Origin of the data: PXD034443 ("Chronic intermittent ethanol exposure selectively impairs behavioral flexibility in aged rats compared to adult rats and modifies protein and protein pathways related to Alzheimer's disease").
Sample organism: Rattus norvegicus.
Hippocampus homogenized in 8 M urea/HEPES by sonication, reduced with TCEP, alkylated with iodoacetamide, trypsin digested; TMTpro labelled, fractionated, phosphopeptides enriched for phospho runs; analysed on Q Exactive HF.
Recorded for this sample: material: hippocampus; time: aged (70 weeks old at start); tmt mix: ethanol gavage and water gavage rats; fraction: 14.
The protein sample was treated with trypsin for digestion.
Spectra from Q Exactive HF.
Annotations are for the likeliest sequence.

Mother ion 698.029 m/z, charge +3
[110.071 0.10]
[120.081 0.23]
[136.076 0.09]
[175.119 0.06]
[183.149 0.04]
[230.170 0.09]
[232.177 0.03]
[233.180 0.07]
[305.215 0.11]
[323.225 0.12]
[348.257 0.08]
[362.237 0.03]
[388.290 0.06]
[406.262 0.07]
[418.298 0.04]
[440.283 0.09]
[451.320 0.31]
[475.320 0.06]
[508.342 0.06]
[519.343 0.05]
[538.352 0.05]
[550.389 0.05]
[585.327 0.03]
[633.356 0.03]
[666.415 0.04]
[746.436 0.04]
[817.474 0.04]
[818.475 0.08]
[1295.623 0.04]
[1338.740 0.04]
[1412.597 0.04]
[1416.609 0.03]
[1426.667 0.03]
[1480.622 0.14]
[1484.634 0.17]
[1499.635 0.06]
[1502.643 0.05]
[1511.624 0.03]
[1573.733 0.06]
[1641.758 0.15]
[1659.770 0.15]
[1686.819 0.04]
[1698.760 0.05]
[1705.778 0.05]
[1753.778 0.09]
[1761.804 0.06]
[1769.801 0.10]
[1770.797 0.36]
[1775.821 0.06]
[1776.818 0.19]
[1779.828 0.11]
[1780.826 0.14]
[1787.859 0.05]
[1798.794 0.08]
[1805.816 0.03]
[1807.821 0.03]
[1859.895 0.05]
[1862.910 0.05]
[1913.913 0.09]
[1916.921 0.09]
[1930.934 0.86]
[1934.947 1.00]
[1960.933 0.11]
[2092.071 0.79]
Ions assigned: -
Plausible peptides: unidentified
Observed mass: 2091.065 Da